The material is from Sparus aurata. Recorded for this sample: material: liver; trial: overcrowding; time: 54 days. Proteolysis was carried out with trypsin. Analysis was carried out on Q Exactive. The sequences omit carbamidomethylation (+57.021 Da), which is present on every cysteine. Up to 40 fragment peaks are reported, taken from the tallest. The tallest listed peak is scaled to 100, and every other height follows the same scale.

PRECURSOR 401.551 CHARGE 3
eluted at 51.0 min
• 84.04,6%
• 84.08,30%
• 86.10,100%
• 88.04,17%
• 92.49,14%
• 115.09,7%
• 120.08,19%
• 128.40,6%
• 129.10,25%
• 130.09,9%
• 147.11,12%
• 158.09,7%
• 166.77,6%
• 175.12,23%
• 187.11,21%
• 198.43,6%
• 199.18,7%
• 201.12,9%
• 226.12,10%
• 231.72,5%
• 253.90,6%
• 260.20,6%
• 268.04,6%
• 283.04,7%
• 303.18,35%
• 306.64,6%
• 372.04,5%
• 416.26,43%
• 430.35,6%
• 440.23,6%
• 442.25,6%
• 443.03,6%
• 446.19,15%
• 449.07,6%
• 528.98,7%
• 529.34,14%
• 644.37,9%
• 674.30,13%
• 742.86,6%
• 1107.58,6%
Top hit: DKSDIDILQR
Probability correct: 98%
Close rivals: none found
Formula: C50H87N15O19; Cleavages seen: 6 of 9; Species: Sparus aurata; Observed mass: 1201.631 Da; Residues the ladder does not order: D1-D4
Assignments:
- 84.04: imm(Q-NH3)
- 84.08: imm(K-NH3)
- 86.10: imm(L/I)
- 88.04: a1
- 158.09: y1-NH3
- 175.12: y1
- 226.12: b2-H2O
- 303.18: y2
- 416.26: y3
- 446.19: b4
- 529.34: y4
- 644.37: y5
- 674.30: b6